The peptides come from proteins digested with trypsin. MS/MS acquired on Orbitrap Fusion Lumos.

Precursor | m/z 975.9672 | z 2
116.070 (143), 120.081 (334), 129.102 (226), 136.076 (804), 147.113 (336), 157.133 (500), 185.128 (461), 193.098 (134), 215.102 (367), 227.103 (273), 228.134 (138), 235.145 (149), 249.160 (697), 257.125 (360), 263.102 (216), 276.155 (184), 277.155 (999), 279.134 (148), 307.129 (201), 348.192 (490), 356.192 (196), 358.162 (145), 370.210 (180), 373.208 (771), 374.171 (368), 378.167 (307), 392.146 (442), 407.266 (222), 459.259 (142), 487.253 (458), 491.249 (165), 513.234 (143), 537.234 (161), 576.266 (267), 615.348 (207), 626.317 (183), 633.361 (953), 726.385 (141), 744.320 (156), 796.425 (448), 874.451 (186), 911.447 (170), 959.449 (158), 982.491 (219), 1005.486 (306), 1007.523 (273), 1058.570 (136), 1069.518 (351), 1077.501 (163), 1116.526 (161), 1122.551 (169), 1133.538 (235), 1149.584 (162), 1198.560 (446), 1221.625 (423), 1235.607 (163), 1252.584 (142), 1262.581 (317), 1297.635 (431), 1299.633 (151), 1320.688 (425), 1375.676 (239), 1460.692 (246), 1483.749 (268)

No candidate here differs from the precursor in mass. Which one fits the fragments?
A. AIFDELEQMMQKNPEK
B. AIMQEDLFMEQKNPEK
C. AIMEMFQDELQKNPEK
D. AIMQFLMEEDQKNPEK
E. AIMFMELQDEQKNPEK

Option A. Count the b and y ions that match: 13 for A, 6 for B, 7 for C, 7 for D and 6 for E.

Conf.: 99%
Peaks accounted for: 120.081 = Imm-F, 129.102 = y1-18, 147.113 = y1, 157.133 = a2, 185.128 = b2, 276.155 = y2, 358.162 = internal-DEL, 373.208 = y3, 392.146 = internal-FDE, 487.253 = y4, 576.266 = b5, 615.348 = y5, 726.385 = y6-17, 874.451 = y7, 1005.486 = y8, 1077.501 = b9, 1116.526 = y9-17, 1133.538 = y9, 1262.581 = y10, 1375.676 = y11